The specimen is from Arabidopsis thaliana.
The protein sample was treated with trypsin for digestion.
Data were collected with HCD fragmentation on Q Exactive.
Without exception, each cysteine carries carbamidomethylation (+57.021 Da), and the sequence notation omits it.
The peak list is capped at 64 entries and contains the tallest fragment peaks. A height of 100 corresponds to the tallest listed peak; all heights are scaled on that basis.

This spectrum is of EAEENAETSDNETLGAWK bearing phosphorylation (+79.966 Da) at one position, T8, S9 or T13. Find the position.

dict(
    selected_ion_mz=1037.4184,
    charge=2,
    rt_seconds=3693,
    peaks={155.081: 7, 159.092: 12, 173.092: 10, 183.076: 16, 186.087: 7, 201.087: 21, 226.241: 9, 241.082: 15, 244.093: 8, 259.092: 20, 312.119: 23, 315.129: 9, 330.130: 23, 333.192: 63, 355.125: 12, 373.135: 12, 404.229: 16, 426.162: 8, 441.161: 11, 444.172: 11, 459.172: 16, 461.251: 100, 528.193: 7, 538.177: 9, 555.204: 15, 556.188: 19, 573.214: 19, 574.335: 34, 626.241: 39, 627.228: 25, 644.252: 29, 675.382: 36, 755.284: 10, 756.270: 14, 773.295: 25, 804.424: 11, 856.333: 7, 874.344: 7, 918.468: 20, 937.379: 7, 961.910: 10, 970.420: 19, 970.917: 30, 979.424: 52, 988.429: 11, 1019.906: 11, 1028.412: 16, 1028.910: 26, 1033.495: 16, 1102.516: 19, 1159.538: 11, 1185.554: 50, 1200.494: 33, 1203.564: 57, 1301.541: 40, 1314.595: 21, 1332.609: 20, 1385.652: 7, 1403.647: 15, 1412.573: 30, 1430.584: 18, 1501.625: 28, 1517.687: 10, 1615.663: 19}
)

Compatible with b8 at 874.344 and y10 at 1200.494: S9. Not compatible: T8. On the basis of y6 at 675.382, y8 at 918.468 and y9 at 1033.495, the site that fits is S9, not T13. The site of modification is S9; the peptide is EAEENAETS(+79.97)DNETLGAWK.

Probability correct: 0.99
Peak assignments: y4 (461.251), y2 (333.192), y11-H3PO4 (1203.564), y11 (1301.541), b6-H2O (626.241), y6 (675.382), y5 (574.335), y10 (1200.494), y12-H2O (1412.573), b6 (644.252), y13 (1501.625), parent-NH3 2+ (1028.910), b7 (773.295), b6-NH3 (627.228), b3 (330.130), b3-H2O (312.119), b2 (201.087), EE internal (259.092), y8 (918.468), y12-H3PO4 (1332.609), b5-NH3 (556.188), y14 (1615.663), y10-H3PO4 (1102.516), b5 (573.214), y12 (1430.584), y3 (404.229), parent-H2O 2+ (1028.412), b2-H2O (183.076), b4 (459.172), y9 (1033.495), EE-H2O internal (241.082), y13-H3PO4 (1403.647), b5-H2O (555.204), b7-NH3 (756.270), immonium W (159.092), EEN-H2O internal (355.125), EEN internal (373.135), b4-H2O (441.161), AEEN internal (444.172), parent-H3PO4 2+ (988.429), y7 (804.424), a2 (173.092), b7-H2O (755.284), y14-H3PO4 (1517.687), ENA internal (315.129), EN internal (244.093), y16 2+ (937.379), NA internal (186.087), b8 (874.344), b8-H2O (856.333)